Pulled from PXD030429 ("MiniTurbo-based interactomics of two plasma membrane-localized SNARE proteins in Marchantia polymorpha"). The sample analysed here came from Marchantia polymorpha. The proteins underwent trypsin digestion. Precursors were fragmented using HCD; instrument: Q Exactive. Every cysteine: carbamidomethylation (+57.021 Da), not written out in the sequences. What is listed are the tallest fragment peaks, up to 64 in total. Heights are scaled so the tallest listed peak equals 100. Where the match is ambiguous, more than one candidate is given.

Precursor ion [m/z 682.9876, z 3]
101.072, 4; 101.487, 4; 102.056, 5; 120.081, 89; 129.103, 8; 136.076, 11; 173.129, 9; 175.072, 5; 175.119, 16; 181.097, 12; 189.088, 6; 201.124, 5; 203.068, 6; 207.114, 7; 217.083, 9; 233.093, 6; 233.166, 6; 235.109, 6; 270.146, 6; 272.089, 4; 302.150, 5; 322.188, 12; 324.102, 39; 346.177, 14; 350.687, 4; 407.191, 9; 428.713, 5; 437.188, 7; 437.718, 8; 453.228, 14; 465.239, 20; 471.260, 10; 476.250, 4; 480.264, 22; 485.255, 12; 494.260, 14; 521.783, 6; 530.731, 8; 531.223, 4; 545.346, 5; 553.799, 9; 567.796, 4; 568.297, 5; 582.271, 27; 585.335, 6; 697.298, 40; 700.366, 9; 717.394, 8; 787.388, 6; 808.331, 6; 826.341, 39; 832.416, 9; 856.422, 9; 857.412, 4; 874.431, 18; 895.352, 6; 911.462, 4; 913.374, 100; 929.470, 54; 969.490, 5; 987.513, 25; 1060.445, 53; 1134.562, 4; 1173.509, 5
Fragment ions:
101.072 → imm. Q
102.056 → imm. E
120.081 → imm. F
129.103 → b2 2+
173.129 → SL-CO internal
175.072 → SS internal
175.119 → y1
189.088 → SE-CO internal
201.124 → SL internal
203.068 → DS internal
207.114 → FS-CO internal
217.083 → SE internal
235.109 → FS internal
322.188 → y2
350.687 → b6 2+
428.713 → b8-H2O 2+
437.718 → b8 2+
453.228 → y3
485.255 → b9-H2O 2+
494.260 → b9 2+
530.731 → y8 2+
567.796 → b10 2+
568.297 → b10 2+ M+1
582.271 → y4
585.335 → b5
697.298 → y5
700.366 → b6
787.388 → b7
808.331 → y6-H2O
826.341 → y6
856.422 → b8-H2O
857.412 → b8-NH3
874.431 → b8
895.352 → y7-H2O
913.374 → y7
969.490 → b9-H2O
987.513 → b9
1060.445 → y8
ID: KKQEADSSLFSEDEMFR 0.99
Precursor error: +2.2 ppm | Intensity explained: 68% | Order not shown by the fragments: Q3-A5